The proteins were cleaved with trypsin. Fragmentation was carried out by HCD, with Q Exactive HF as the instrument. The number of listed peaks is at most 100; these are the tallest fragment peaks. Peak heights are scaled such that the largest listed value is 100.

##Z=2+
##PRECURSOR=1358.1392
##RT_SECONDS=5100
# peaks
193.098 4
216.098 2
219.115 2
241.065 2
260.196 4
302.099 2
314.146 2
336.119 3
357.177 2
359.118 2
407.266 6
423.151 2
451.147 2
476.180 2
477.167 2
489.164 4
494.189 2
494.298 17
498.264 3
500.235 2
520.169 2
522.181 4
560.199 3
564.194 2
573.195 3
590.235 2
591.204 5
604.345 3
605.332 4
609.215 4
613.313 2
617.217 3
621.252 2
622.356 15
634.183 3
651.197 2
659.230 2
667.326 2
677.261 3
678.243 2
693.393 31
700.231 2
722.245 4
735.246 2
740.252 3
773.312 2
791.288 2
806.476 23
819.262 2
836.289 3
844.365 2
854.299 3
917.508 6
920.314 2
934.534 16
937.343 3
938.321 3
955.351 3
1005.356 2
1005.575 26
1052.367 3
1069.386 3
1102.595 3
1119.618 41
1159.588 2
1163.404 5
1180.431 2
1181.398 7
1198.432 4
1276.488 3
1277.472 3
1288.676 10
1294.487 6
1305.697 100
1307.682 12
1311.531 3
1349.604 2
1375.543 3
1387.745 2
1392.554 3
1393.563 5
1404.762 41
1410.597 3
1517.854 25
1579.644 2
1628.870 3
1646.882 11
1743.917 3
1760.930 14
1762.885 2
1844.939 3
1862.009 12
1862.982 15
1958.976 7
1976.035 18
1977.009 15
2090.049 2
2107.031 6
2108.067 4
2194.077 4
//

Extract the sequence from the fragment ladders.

Precursor at m/z 1358.1392 and 2+, hence neutral mass 2714.264 Da.

y series, read from the C-terminus, starting from water plus a proton (19.018):
y2 260.196: +241.178 = possibly K + L/I
y3 407.266: +147.070 = F
y4 494.298: +87.032 = S
y5 622.356: +128.058 = Q
y6 693.393: +71.037 = A
y7 806.476: +113.083 = L/I
y8 934.534: +128.058 = Q
y9 1005.575: +71.041 = A
y10 1119.618: +114.043 = N
y11 1305.697: +186.079 = W
y12 1404.762: +99.065 = V
y13 1517.854: +113.092 = L/I
y14 1646.882: +129.028 = E
y15 1760.930: +114.048 = N
y17 1976.035: +215.105 = possibly N + T, or Q + S
Delta mass, final y ion to intact peptide (MH+): 739.24 = an unread stretch

b-ion series, N-terminus onward, starting at 1.007 (a proton):
b? 336.119: +335.112 = an unread stretch
b? 451.147: +115.028 = D
b? 522.181: +71.034 = A
b? 609.215: +87.034 = S
b? 740.252: +131.037 = M
b? 854.299: +114.047 = N
b? 955.351: +101.052 = T
b? 1069.386: +114.035 = N
b? 1198.432: +129.046 = E
b? 1410.597: +212.165 = possibly L/I + V

These steps get as far as <335.112>DASMNTNELVWNAQLAQSF<241.178>, leaving the gaps open. Leu and Ile weigh the same, so both are written L.

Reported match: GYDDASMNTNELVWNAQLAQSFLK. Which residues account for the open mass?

The gap of 335.112 is GYD, calculated 335.112.
The gap of 241.178 is LK, calculated 241.179.
Whole peptide: calculated 2714.265 Da, measured 2714.264.

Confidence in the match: 0.99
Assigned peaks:
a2 193.098
int. NT 216.098
y2 260.196
int. DDA 302.099
int. NAQ 314.146
b3 336.119
int. NEL 357.177
y3 407.266
a4 423.151
b4 451.147
a5 494.189
y4 494.298
b5 522.181
b6-H2O 591.204
y5-H2O 604.345
y5-NH3 605.332
b6 609.215
y5 622.356
y6 693.393
b7-H2O 722.245
b7 740.252
y7 806.476
b8-H2O 836.289
b8 854.299
y8-NH3 917.508
y8 934.534
b9-H2O 937.343
b9-NH3 938.321
b9 955.351
y9 1005.575
b10-NH3 1052.367
b10 1069.386
y10-NH3 1102.595
y10 1119.618
b11-H2O 1180.431
b11-NH3 1181.398
b11 1198.432
y11-NH3 1288.676
b12-NH3 1294.487
y11 1305.697
y12-NH3 1387.745
b13-NH3 1393.563
y12 1404.762
b13 1410.597
y13 1517.854
b14-NH3 1579.644
y14-H2O 1628.870
y14 1646.882
y15-NH3 1743.917
y15 1760.930
y16-NH3 1844.939
y17-NH3 1958.976
y17 1976.035
y18-NH3 2090.049
y19 2194.077